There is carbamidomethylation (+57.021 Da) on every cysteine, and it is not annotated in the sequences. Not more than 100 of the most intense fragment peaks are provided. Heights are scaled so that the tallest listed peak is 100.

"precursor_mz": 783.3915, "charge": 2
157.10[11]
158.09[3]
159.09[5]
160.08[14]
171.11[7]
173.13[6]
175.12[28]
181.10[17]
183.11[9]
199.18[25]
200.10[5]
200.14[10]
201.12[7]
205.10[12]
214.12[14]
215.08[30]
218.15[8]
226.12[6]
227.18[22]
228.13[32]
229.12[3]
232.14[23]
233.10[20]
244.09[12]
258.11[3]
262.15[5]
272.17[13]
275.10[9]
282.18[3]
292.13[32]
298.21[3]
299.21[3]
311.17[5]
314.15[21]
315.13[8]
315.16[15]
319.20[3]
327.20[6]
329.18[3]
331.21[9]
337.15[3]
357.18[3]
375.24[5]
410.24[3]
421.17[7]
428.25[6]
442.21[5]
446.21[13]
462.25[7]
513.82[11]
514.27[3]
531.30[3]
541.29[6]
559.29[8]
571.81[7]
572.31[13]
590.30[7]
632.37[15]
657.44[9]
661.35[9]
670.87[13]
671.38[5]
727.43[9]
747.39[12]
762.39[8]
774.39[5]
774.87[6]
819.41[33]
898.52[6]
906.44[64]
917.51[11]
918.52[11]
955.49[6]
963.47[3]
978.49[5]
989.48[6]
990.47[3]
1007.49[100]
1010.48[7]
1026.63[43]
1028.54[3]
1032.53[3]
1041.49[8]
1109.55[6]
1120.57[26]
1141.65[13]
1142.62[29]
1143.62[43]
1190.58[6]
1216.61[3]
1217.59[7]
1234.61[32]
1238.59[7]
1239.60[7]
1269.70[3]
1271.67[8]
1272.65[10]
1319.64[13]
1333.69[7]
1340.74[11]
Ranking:
1. MTVNLTSGTAQMVGR: 99%
Modified residues: none
Formula: C63H112N20O22S2
Backbone bonds with an ion: 13 of 14
From protein: Organic solvent tolerance-like N-terminal domain-containing protein (SPO0080, Q5LWN1)
Fragment annotation:
175.12  y1
232.14  y2
331.21  y3
462.25  y4
590.30  y5
661.35  y6
762.39  y7
819.41  y8
906.44  y9
1007.49  y10
1120.57  y11
1234.61  y12
1333.69  y13
233.10  b2
446.21  b4
559.29  b5
158.09  y1-NH3
989.48  y10-H2O
990.47  y10-NH3
1216.61  y12-H2O
1217.59  y12-NH3
215.08  b2-H2O
314.15  b3-H2O
541.29  b5-H2O
205.10  a2
774.39  p-H2O^2
774.87  p-NH3^2
157.10  internal-VG
173.13  internal-TV-CO
183.11  internal-TV-H2O
200.10  internal-AQ
200.14  internal-NL-CO
201.12  internal-TV
214.12  internal-VN
228.13  internal-NL
311.17  internal-NLT-H2O
315.16  internal-TVN
327.20  internal-VNL
329.18  internal-NLT
428.25  internal-TVNL
Likely interfering peptide: YQEPQGLDSGILSR (2+, m/z 781.89): y2 262.15, b2 292.13, y3 375.24, b3 421.17, y6 632.37, y9 917.51, y11 1142.62

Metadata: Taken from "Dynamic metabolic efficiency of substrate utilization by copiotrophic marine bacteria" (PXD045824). Species listed for the study: Alteromonas macleodii and Ruegeria pomeroyi DSS-3. Sample conditions: strain: DSS-3; material: cells; medium: acetate. Proteolysis: trypsin. Acquired on Orbitrap Fusion.